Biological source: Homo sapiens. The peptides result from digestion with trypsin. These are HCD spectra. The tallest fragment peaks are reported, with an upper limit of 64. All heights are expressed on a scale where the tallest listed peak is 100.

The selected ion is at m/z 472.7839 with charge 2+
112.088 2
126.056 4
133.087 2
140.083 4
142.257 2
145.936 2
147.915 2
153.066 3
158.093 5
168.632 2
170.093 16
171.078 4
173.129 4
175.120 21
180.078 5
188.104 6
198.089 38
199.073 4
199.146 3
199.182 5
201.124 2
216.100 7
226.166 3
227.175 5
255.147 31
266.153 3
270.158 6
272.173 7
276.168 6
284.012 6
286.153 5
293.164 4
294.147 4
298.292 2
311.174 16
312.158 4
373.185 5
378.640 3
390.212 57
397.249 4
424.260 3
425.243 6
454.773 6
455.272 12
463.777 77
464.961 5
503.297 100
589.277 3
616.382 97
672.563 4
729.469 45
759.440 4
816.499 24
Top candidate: QSILLNTR, almost certain
Chemical formula: C40H73N13O13
Calculated mass: 943.5451 Da
Matched intensity: 77%
Observed mass: 943.553 Da
Order not fixed by the main ion series: none
Marked peaks: 112.088 = imm R-NH3; 158.093 = y1-NH3; 173.129 = internal SI-CO; 175.120 = y1; 188.104 = a2; 198.089 = b2-H2O; 199.073 = b2-NH3; 199.182 = internal IL-CO; 201.124 = internal SI; 216.100 = b2; 227.175 = internal IL; 276.168 = y2; 311.174 = b3-H2O; 312.158 = b3-NH3; 373.185 = y3-NH3; 390.212 = y3; 424.260 = b4-H2O; 425.243 = b4-NH3; 463.777 = precursor-H2O 2+; 503.297 = y4; 616.382 = y5; 729.469 = y6; 816.499 = y7